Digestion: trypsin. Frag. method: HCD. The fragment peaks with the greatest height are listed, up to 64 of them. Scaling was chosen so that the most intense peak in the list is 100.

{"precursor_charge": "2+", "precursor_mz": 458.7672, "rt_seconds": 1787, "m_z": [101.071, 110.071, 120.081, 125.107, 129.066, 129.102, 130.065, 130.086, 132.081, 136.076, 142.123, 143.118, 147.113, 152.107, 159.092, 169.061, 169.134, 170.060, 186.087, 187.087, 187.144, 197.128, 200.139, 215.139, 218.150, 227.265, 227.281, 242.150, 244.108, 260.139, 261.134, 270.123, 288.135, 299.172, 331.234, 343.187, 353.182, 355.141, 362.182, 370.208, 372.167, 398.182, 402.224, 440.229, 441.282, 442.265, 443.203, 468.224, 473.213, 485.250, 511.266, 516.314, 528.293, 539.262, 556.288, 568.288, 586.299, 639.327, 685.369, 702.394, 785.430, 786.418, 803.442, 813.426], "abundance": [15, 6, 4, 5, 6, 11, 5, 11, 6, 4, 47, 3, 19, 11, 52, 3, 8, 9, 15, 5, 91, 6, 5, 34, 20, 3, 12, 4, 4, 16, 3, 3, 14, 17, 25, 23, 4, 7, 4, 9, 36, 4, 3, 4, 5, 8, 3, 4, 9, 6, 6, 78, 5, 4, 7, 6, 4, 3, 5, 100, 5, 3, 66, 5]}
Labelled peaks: 147.113 y1, 218.150 y2, 331.234 y3, 516.314 y5, 702.394 y6, 803.442 y7, 402.224 y7 2+, 215.139 b2, 586.299 b5, 129.102 y1-H2O, 130.086 y1-NH3, 200.139 y2-H2O, 441.282 y4-H2O, 442.265 y4-NH3, 685.369 y6-NH3, 343.187 y6-NH3 2+, 785.430 y7-H2O, 786.418 y7-NH3, 197.128 b2-H2O, 440.229 b4-H2O, 568.288 b5-H2O, 187.144 a2, 186.087 internal GQ, 242.150 internal QL, 244.108 internal WG, 260.139 internal TW-CO, 270.123 internal TW-H2O, 288.135 internal TW, 299.172 internal GQL, 370.208 internal GQLA, 372.167 internal WGQ, 473.213 internal TWGQ, 485.250 internal WGQL, 101.071 imm Q, 159.092 imm W
Peptide: ITWGQLAK (very strong)
Mods: none
Elemental formula: C43H69N11O11
Theoretical neutral mass: 915.5178 Da
Precursor error: +2.2 ppm
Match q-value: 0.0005